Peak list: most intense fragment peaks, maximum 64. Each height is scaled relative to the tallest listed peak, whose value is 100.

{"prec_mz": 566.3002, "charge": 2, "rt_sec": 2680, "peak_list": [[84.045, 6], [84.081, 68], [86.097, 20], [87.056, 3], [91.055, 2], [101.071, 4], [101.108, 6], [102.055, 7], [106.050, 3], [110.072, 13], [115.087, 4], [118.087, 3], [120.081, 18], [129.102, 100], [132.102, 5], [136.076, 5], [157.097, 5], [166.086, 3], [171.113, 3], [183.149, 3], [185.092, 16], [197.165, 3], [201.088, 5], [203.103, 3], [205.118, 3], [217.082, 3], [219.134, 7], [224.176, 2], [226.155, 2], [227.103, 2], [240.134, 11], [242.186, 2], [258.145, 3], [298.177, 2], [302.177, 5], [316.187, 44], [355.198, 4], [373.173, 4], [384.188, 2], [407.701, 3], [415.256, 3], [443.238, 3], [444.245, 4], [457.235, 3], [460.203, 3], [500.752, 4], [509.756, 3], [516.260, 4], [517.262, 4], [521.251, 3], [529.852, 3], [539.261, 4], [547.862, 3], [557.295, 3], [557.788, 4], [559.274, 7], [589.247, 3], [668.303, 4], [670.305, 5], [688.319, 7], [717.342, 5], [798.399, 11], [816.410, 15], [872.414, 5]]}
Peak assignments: y1 +L 132.102 | y2 +S 219.134 | y3 +P 316.187 | y4 +V 415.256 | b2 +KE 258.145 | b3 +D 373.173 | b4 +S 460.203 | b5 +E 589.247 | b6 +K 717.342 | b7 +V 816.410 | b8^2 +P 457.235 | b9^2 +S 500.752 | y3-H2O 298.177 | b2-H2O 240.134 | b7-H2O 798.399 | a1 101.108 | precursor-H2O^2 557.295 | precursor-NH3^2 557.788 | internal-SEKV 444.245 | E-H2O immonium 84.045 | K-NH3 immonium 84.081 | L/I immonium 86.097 | E immonium 102.055
Candidate sequences:
1. KEDSEKVPSL (confidence 99%)
PTMs: none
Molecular formula: C48H82N12O19
Theoretical neutral mass: 1130.5819 Da
Precursor error: +3.5 ppm
Share of listed intensity explained: 46%
Bonds covered: 8 of 9
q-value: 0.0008
Source protein: Fasciculation and elongation protein zeta-2 (FEZ2, Q9UHY8)
Protein positions: 332-341
Measured neutral mass: 1130.586 Da
Order not fixed by the main ion series: K1-E2

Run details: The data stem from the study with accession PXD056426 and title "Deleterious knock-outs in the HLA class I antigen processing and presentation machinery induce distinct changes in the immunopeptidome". Sample: Homo sapiens. The peptides were analyzed without enzymatic digestion. Which instrument and fragmentation? Q Exactive HF and HCD.